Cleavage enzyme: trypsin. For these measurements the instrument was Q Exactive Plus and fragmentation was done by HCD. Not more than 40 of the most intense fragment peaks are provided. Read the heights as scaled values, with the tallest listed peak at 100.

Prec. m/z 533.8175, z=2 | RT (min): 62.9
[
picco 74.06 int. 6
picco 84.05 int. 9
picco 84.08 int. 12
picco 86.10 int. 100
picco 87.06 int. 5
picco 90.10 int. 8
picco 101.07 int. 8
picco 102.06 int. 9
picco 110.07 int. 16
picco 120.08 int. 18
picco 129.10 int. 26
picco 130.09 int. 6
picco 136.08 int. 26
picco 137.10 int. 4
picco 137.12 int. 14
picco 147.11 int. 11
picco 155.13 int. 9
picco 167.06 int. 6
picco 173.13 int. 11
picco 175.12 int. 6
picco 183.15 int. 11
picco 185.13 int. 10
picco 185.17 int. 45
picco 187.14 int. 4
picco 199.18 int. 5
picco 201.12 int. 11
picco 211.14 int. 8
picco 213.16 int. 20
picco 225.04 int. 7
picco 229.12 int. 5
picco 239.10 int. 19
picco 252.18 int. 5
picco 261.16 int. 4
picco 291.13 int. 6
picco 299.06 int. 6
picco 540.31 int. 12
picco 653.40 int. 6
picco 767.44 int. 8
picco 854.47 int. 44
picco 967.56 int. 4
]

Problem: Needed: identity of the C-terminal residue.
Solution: Arginine (R).

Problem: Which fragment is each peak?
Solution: 185.13 [y1], 540.31 [y4], 653.40 [y5], 767.44 [y6], 854.47 [y7], 967.56 [y8], 213.16 [b2], 185.17 [a2], 173.13 [internal-LS-28], 201.12 [internal-LS], 84.05 [Q-17 immonium], 86.10 [L/I immonium], 87.06 [N immonium], 101.07 [Q immonium]

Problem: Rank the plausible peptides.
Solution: VLSNLNQLR(+10.01) (confidence 99%)

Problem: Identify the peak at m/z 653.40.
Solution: At m/z 653.40: y5, corresponding to the last 5 residues (LNQLR), charge 1+.

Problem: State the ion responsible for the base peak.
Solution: The peak at m/z 86.10 is assigned to L/I immonium, which represents the immonium ion of leucine or isoleucine.

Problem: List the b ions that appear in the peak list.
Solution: b2.